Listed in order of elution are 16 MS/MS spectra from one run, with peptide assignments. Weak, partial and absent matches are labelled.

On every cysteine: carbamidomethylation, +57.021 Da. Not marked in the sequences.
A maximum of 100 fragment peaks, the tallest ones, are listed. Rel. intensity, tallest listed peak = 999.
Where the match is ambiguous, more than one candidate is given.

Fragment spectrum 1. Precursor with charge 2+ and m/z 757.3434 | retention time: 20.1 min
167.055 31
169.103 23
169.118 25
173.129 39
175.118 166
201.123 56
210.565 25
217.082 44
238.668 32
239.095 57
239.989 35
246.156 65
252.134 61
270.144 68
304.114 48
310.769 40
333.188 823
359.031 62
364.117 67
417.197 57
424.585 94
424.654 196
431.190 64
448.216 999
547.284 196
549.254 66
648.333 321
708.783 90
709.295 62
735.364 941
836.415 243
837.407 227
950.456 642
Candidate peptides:
1. LSSEM(ox)NTSTVN(deam)SAR | 0.98
Fragment annotation: 175.118 = y1, 246.156 = y2, 333.188 = y3, 448.216 = y4, 547.284 = y5, 648.333 = y6, 735.364 = y7, 836.415 = y8, 950.456 = y9, 549.254 = y10^2, 201.123 = b2, 417.197 = b4, 431.190 = y4-17, 270.144 = b3-18, 173.129 = a2, 217.082 = int(SE), 304.114 = int(SSE), 364.117 = int(SEM(ox))

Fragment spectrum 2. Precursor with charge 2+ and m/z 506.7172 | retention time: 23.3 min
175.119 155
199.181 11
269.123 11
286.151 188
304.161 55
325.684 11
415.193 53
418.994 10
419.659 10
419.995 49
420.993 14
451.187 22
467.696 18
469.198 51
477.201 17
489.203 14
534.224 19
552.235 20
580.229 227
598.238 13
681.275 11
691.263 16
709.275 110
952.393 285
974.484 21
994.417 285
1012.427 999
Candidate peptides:
1. LLEGEEER with a calcium ion in place of two protons (+37.947 Da) (unlocalised) | 0.90
Fragment annotation: 175.119 = y1, 304.161 = y2, 451.187 = b4, 580.229 = b5, 709.275 = b6, 286.151 = y2-18, 415.193 = y3-18, 691.263 = b6-18, 199.181 = a2, 552.235 = a5, 681.275 = a6, 1012.427 = precursor

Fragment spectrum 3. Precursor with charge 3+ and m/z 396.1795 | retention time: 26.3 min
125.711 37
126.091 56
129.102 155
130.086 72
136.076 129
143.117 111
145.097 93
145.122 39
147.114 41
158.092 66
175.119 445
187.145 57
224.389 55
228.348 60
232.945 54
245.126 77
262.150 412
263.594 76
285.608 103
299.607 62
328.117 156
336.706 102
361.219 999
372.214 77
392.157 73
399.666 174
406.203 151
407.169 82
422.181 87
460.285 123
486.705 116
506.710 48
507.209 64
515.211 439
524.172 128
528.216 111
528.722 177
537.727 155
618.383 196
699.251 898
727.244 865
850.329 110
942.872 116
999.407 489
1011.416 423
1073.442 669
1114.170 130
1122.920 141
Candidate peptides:
1. ITESEEVVSR + a calcium ion in place of two protons (+37.947 Da) (site open) | 0.90
Fragment annotation: 175.119 = y1, 262.150 = y2, 361.219 = y3, 460.285 = y4, 422.181 = y7^2, 486.705 = y8^2, 1073.442 = y9, 727.244 = b6, 158.092 = y1-17, 245.126 = y2-17, 528.216 = y9-18^2, 187.145 = a2, 699.251 = a6

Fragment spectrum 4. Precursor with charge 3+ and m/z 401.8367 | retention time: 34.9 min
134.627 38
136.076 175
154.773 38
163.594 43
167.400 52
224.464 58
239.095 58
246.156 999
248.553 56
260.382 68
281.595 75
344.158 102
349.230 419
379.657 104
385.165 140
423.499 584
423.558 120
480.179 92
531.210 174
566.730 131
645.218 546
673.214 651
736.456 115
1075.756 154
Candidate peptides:
1. AAYEAELGDAR, carrying a calcium ion in place of two protons (+37.947 Da) at an undetermined site | 0.90
Fragment annotation: 246.156 = y2, 385.165 = y7^2, 531.210 = y9^2, 566.730 = y10^2, 673.214 = b6, 344.158 = y3-17, 645.218 = a6, 136.076 = imm Y

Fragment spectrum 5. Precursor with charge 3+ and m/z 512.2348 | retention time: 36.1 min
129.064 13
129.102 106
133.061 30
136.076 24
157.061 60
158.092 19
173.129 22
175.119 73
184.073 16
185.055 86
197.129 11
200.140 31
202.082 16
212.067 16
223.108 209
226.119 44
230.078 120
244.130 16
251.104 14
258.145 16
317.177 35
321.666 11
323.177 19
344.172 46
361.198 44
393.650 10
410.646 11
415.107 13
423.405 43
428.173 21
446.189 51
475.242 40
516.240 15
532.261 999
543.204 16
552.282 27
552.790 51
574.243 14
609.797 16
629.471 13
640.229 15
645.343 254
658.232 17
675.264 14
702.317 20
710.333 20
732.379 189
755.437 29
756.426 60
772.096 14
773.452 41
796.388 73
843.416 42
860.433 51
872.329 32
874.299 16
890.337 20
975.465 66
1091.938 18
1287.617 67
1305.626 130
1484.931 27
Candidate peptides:
1. N(deam)NSDKDQSLGNWR | 0.60
2. NN(deam)SDKDQSLGNWR | 0.35
The site of the modification is ambiguous.
Fragment annotation under the best match: 175.119 = y1, 361.198 = y2, 475.242 = y3, 532.261 = y4, 645.343 = y5, 323.177 = y5^2, 732.379 = y6, 860.433 = y7, 975.465 = y8, 552.282 = y9^2, 609.797 = y10^2, 1305.626 = y11, 710.333 = y12^2, 230.078 = b2, 675.264 = b6, 890.337 = b8, 158.092 = y1-17, 344.172 = y2-17, 843.416 = y7-17, 1287.617 = y11-18, 212.067 = b2-18, 415.107 = b4-17, 543.204 = b5-17, 658.232 = b6-17, 393.650 = b7-17^2, 872.329 = b8-18, 202.082 = a2, 244.130 = int(DK), 258.145 = int(SLG), 446.189 = int(SDKD)

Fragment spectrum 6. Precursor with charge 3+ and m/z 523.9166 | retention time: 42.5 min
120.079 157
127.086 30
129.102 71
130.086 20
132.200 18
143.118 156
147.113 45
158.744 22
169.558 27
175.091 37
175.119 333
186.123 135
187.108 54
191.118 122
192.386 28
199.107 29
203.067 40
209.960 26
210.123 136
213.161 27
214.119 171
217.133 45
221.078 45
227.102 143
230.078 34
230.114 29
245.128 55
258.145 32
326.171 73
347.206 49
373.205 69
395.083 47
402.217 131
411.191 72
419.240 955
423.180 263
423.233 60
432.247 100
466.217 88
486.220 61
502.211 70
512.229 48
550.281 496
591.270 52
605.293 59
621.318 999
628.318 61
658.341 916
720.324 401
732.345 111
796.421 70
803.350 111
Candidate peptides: unknown

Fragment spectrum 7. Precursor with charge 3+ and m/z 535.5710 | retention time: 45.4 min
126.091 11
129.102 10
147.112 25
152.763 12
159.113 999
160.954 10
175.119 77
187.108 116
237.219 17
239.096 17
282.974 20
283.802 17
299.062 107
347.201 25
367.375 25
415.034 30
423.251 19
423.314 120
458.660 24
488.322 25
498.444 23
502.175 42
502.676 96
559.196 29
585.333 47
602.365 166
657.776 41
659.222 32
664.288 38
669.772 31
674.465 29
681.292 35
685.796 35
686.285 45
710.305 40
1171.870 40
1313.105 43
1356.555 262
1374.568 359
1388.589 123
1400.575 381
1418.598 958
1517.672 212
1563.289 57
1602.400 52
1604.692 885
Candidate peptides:
1. SVGGSGGGSFGDNLVTR with a calcium ion in place of two protons (+37.947 Da); the site is not settled | 0.40
Fragment annotation: 175.119 = y1, 488.322 = y4, 602.365 = y5, 681.292 = y14^2, 1418.598 = y15, 1517.672 = y16, 187.108 = b2, 585.333 = y5-17, 1400.575 = y15-18, 159.113 = a2, 1604.692 = precursor

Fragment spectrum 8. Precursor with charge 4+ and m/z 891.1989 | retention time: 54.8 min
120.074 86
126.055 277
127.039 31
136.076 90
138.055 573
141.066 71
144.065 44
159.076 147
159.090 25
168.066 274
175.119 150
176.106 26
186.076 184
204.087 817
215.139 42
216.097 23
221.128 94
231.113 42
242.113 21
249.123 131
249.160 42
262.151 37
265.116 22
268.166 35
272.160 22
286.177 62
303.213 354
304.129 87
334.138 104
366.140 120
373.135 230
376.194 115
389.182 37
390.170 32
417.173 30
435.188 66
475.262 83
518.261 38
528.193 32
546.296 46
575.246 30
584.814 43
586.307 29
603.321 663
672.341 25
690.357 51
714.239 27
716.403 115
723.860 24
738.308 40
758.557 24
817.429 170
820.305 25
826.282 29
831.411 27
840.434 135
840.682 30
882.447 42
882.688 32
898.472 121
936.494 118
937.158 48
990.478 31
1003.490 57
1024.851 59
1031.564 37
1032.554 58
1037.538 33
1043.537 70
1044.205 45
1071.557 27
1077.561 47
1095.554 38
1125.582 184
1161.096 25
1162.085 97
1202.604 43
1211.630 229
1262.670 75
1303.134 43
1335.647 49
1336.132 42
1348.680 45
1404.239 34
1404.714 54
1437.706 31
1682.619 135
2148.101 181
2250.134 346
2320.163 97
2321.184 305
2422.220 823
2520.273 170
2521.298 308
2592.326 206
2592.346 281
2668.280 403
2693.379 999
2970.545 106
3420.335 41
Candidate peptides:
1. GEFTGTYITAVTATSN(-nh3)EIKESPLHGTQNTINKR | 0.35
Fragment annotation: 175.119 = y1, 303.213 = y2, 1031.564 = y9, 584.814 = y10^2, 2250.134 = y20, 1125.582 = y20^2, 2321.184 = y21, 1161.096 = y21^2, 2422.220 = y22, 1211.630 = y22^2, 2521.298 = y23, 2592.346 = y24, 2693.379 = y25, 898.472 = y25^3, 334.138 = b3, 435.188 = b4, 1202.604 = y22-18^2, 417.173 = b4-18, 575.246 = b6-18, 738.308 = b7-18, 1336.132 = b26-18^2, 159.076 = a2, 268.166 = int(ITA-18), 272.160 = int(TAV), 286.177 = int(ITA), 136.076 = imm Y

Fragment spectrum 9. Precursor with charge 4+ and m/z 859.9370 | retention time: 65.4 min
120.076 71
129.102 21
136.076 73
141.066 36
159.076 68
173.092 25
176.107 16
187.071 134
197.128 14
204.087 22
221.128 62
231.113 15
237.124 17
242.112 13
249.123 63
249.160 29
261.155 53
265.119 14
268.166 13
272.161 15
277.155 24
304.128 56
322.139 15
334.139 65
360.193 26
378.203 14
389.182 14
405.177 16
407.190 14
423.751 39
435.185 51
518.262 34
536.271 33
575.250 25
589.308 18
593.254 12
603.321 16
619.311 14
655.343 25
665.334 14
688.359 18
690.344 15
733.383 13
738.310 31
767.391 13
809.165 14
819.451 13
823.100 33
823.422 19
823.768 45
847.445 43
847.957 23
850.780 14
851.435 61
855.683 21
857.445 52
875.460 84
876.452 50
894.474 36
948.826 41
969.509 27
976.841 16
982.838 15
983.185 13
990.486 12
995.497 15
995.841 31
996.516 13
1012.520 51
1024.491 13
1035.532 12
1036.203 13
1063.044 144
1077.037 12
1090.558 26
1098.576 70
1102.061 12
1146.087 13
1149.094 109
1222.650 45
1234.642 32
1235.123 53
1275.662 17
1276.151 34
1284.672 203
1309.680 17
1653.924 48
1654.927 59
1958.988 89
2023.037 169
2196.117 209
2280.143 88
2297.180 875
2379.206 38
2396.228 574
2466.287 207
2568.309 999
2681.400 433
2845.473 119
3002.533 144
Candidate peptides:
1. GEFTGTYITAVTATSNEIK(me)ESPLHGTQNTINK | 0.50
2. GEFTGTYITAVTATSNE(me)IKESPLHGTQNTINK | 0.20
3. GEFTGTYITAVTATSNEIKE(me)SPLHGTQNTINK | 0.20
The site of the modification is ambiguous.
Fragment annotation under the best match: 261.155 = y2, 875.460 = y8, 1012.520 = y9, 1222.650 = y11, 1309.680 = y12, 655.343 = y12^2, 1063.044 = y19^2, 2196.117 = y20, 1098.576 = y20^2, 2297.180 = y21, 1149.094 = y21^2, 2396.228 = y22, 823.100 = y23^3, 2568.309 = y24, 1284.672 = y24^2, 2681.400 = y25, 894.474 = y25^3, 948.826 = y26^3, 3002.533 = y28, 187.071 = b2, 334.139 = b3, 435.185 = b4, 593.254 = b6, 129.102 = y1-18, 857.445 = y8-18, 995.497 = y9-17, 603.321 = y11-17^2, 2280.143 = y21-17, 2379.206 = y22-17, 1275.662 = y24-18^2, 1276.151 = y24-17^2, 575.250 = b6-18, 738.310 = b7-18, 159.076 = a2, 407.190 = a4, 855.683 = precursor-17^4, 173.092 = int(TA), 221.128 = int(FT-28), 231.113 = int(FT-18), 237.124 = int(TY-28), 249.123 = int(FT), 249.160 = int(YI-28), 265.119 = int(TY), 272.161 = int(K(me)E), 277.155 = int(YI), 304.128 = int(GTY-18), 322.139 = int(GTY), 360.193 = int(TYI-18), 378.203 = int(TYI), 136.076 = imm Y

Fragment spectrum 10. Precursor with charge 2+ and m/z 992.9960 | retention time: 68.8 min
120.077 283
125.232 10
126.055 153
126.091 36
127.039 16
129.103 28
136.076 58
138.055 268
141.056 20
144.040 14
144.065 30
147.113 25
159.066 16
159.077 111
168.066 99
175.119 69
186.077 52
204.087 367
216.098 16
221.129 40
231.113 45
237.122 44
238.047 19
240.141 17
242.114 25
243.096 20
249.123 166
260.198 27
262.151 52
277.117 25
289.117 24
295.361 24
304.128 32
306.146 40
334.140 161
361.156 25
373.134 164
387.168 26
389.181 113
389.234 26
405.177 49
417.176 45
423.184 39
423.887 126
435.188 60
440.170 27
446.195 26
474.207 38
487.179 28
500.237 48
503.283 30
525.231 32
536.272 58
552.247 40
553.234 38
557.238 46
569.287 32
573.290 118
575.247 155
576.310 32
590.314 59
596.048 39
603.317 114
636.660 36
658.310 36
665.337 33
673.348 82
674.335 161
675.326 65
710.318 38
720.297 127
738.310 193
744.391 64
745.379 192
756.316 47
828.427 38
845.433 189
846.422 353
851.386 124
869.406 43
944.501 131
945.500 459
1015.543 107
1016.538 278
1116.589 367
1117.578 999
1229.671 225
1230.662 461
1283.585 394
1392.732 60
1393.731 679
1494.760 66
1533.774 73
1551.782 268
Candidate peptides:
1. GEFTGTYITAVTAT(-h2o)SNEIK | 0.85
Fragment annotation: 147.113 = y1, 260.198 = y2, 389.234 = y3, 503.283 = y4, 590.314 = y5, 673.348 = y6, 744.391 = y7, 845.433 = y8, 944.501 = y9, 1015.543 = y10, 1116.589 = y11, 1229.671 = y12, 1392.732 = y13, 334.140 = b3, 435.188 = b4, 756.316 = b7, 869.406 = b8, 129.103 = y1-18, 573.290 = y5-17, 1533.774 = y15-17, 417.176 = b4-18, 474.207 = b5-18, 575.247 = b6-18, 738.310 = b7-18, 851.386 = b8-18, 159.077 = a2, 306.146 = a3, 242.114 = int(AT(-h2o)S), 423.184 = int(TGTY), 136.076 = imm Y

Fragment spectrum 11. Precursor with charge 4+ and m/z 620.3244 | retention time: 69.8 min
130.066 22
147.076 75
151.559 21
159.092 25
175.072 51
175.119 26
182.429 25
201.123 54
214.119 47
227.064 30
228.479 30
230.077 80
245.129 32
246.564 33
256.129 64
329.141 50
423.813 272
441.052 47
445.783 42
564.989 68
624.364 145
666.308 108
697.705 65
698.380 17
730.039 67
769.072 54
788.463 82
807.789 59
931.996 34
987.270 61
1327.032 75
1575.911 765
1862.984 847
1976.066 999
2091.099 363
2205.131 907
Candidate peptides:
1. SSVNDIGDDWK(me)ATRVGINIFTR | 0.35
Fragment annotation: 175.119 = y1, 624.364 = y11^2, 1575.911 = y13, 788.463 = y13^2, 1862.984 = y16, 931.996 = y16^2, 1976.066 = y17, 2091.099 = y18, 697.705 = y18^3, 2205.131 = y19, 175.072 = b2, 256.129 = b3-18, 147.076 = a2, 214.119 = int(VN), 230.077 = int(ND), 159.092 = imm W

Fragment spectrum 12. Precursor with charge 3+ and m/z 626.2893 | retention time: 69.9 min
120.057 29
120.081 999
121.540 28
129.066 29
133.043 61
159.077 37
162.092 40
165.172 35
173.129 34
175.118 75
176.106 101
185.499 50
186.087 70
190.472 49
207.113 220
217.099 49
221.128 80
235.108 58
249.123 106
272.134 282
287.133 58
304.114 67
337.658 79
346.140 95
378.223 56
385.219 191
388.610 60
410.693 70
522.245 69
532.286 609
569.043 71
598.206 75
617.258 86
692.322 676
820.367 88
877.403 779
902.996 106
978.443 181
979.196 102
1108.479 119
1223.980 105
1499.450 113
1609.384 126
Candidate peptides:
1. FSESTTVFTGQCFID(-h2o)R | 0.90
Fragment annotation: 175.118 = y1, 272.134 = y2, 385.219 = y3, 532.286 = y4, 692.322 = y5, 820.367 = y6, 410.693 = y6^2, 877.403 = y7, 978.443 = y8, 235.108 = b2, 337.658 = y5-18^2, 1108.479 = y9-17, 217.099 = b2-18, 346.140 = b3-18, 207.113 = a2, 159.077 = int(TG), 186.087 = int(GQ), 221.128 = int(FT-28), 249.123 = int(FT), 287.133 = int(TGQ), 304.114 = int(SES), 120.081 = imm F, 133.043 = imm C(cam)

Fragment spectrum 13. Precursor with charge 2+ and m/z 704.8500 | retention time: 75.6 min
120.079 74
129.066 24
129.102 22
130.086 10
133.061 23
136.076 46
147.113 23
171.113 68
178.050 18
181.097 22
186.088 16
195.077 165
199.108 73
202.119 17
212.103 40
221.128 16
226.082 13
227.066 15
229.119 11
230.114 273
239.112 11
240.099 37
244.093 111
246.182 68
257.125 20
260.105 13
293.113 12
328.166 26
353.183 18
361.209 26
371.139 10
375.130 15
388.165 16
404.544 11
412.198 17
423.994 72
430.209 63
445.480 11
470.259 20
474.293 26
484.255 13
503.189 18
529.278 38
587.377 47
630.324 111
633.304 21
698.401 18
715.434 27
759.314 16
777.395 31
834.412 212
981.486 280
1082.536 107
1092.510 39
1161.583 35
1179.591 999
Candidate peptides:
1. TQPTFGFTVN(-nh3)WK | 0.75
Fragment annotation: 147.113 = y1, 430.209 = y3, 529.278 = y4, 630.324 = y5, 777.395 = y6, 834.412 = y7, 981.486 = y8, 1082.536 = y9, 1179.591 = y10, 230.114 = b2, 129.102 = y1-18, 130.086 = y1-17, 412.198 = y3-18, 1161.583 = y10-18, 212.103 = b2-18, 202.119 = a2, 171.113 = int(PT-28), 181.097 = int(PT-18), 199.108 = int(PT), 120.079 = imm F

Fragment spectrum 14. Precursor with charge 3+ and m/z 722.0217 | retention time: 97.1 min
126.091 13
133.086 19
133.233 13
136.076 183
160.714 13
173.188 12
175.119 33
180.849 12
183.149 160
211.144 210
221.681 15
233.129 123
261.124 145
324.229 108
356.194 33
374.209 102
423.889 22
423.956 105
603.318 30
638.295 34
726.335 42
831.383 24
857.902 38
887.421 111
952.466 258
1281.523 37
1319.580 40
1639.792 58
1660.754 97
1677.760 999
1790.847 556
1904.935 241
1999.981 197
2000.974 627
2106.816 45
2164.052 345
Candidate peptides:
1. YPILPEYLQCVKELY(ph)R | 0.80
2. YPILPEY(ph)LQCVKELYR | 0.10
The site of the modification is ambiguous.
Fragment annotation under the best match: 175.119 = y1, 887.421 = y6, 726.335 = y10^2, 1677.760 = y12, 1790.847 = y13, 952.466 = y14^2, 2000.974 = y15, 261.124 = b2, 374.209 = b3, 1660.754 = y12-17, 356.194 = b3-18, 233.129 = a2, 2164.052 = precursor, 183.149 = int(PI-28), 211.144 = int(PI), 324.229 = int(PIL), 136.076 = imm Y

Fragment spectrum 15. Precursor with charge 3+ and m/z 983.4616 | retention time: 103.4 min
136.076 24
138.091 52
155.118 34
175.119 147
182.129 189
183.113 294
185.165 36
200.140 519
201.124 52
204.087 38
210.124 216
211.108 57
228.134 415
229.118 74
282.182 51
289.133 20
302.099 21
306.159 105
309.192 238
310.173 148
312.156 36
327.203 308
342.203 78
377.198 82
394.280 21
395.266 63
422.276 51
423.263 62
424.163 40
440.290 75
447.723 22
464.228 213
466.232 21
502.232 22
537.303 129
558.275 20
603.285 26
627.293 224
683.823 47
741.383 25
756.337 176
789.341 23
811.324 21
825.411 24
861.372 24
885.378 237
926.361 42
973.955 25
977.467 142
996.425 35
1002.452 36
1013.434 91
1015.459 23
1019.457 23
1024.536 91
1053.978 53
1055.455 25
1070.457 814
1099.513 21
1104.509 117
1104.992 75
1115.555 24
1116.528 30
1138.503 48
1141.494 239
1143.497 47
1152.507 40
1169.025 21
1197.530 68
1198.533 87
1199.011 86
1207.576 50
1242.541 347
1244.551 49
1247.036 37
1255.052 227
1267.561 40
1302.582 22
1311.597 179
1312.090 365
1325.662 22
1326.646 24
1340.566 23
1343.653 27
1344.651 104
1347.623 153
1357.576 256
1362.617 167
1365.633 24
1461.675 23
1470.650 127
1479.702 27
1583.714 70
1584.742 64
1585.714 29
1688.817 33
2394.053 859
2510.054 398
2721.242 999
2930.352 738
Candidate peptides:
1. QVVIDGETCLLDILDTAGQEEYSAMR, carrying a sodium ion in place of a proton (+21.982 Da) at an undetermined site | 0.90
Fragment annotation: 175.119 = y1, 306.159 = y2, 377.198 = y3, 464.228 = y4, 627.293 = y5, 756.337 = y6, 885.378 = y7, 1013.434 = y8, 1070.457 = y9, 1141.494 = y10, 1242.541 = y11, 1357.576 = y12, 1470.650 = y13, 973.955 = y17^2, 1053.978 = y18^2, 1104.509 = y19^2, 1169.025 = y20^2, 2394.053 = y21, 1197.530 = y21^2, 1255.052 = y22^2, 1311.597 = y23^2, 2721.242 = y24, 228.134 = b2, 327.203 = b3, 440.290 = b4, 741.383 = b7, 1002.452 = b9, 1115.555 = b10, 1365.633 = b12, 289.133 = y2-17, 996.425 = y8-17, 1302.582 = y23-18^2, 210.124 = b2-18, 211.108 = b2-17, 309.192 = b3-18, 310.173 = b3-17, 422.276 = b4-18, 423.263 = b4-17, 537.303 = b5-18, 825.411 = b8-17, 1347.623 = b12-18, 1461.675 = b13-17, 1688.817 = b15-18, 200.140 = a2, 977.467 = precursor-18^3, 201.124 = int(ID-28), 229.118 = int(ID), 302.099 = int(DGE), 342.203 = int(ILD), 136.076 = imm Y, 1312.090 = y23^2+i

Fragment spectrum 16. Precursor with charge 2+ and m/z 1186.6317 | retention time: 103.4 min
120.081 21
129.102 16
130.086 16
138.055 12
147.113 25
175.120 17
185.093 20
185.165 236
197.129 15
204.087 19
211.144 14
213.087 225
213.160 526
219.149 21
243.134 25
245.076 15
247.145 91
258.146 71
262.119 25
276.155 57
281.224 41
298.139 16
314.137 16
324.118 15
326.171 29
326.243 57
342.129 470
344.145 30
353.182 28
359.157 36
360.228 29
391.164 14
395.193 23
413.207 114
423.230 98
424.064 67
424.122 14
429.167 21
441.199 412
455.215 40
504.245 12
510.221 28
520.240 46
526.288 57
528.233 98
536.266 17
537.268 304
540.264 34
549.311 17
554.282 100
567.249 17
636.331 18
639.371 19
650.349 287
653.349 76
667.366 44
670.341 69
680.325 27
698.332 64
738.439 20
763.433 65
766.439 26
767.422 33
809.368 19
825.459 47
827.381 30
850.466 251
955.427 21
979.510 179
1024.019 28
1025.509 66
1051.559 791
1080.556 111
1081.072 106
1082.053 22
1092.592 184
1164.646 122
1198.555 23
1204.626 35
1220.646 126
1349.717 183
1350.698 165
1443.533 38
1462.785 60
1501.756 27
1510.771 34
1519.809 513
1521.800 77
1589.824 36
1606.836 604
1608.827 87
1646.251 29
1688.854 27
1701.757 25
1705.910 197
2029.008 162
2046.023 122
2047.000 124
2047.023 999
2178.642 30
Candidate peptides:
1. VLLPDEVSGLEQLESIINFEK | 0.99
Fragment annotation: 147.113 = y1, 276.155 = y2, 423.230 = y3, 537.268 = y4, 650.349 = y5, 763.433 = y6, 850.466 = y7, 979.510 = y8, 1092.592 = y9, 1220.646 = y10, 1462.785 = y12, 1519.809 = y13, 1606.836 = y14, 1705.910 = y15, 2047.023 = y18, 1024.019 = y18^2, 1080.556 = y19^2, 213.160 = b2, 326.243 = b3, 667.366 = b6, 766.439 = b7, 129.102 = y1-18, 130.086 = y1-17, 258.146 = y2-18, 520.240 = y4-17, 1589.824 = y14-17, 1688.854 = y15-17, 2029.008 = y18-18, 185.165 = a2, 639.371 = a6, 738.439 = a7, 185.093 = int(PD-28), 211.144 = int(LP), 213.087 = int(PD), 243.134 = int(LE), 245.076 = int(DE), 262.119 = int(NF), 324.118 = int(PDE-18), 326.171 = int(LPD), 342.129 = int(PDE), 344.145 = int(DEV), 391.164 = int(NFE), 441.199 = int(PDEV), 455.215 = int(LPDE), 504.245 = int(INFE), 528.233 = int(PDEVS), 120.081 = imm F

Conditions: The study's record names Homo sapiens and Mus musculus. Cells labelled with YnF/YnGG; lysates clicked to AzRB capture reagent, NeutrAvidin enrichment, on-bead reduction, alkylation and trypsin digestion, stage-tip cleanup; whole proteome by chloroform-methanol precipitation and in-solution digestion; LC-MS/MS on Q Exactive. Digestion protease: trypsin. The data come from Q Exactive.